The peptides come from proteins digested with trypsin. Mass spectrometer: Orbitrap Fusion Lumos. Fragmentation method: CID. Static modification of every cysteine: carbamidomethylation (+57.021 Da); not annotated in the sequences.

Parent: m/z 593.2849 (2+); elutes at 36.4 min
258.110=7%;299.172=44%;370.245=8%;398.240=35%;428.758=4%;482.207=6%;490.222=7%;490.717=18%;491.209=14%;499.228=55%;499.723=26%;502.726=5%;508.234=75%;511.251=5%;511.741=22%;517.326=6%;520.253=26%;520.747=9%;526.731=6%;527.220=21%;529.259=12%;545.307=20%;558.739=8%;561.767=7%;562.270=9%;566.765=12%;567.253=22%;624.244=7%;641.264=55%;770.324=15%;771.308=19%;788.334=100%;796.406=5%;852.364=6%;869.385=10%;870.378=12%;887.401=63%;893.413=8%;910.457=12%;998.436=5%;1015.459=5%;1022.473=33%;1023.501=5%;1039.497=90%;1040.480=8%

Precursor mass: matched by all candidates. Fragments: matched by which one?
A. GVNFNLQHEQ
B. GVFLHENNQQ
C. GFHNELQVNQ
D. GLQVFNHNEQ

Choice D, GLQVFNHNEQ. Match counts for b and y ions: 3 for A, 2 for B, 2 for C and 13 for D.

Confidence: high
Fragment annotation:
- y2-H2O, 258.110
- b3, 299.172
- a4, 370.245
- b4, 398.240
- y8-H2O^2, 499.228
- y8-NH3^2, 499.723
- y8^2, 508.234
- b9-H2O^2, 511.251
- b9-NH3^2, 511.741
- b9^2, 520.253
- y4, 527.220
- b5, 545.307
- y5-NH3, 624.244
- y5, 641.264
- y6-H2O, 770.324
- y6-NH3, 771.308
- y6, 788.334
- b7, 796.406
- y7-H2O, 869.385
- y7-NH3, 870.378
- y7, 887.401
- b8, 910.457
- y8-NH3, 998.436
- y8, 1015.459
- b9-NH3, 1022.473
- b9, 1039.497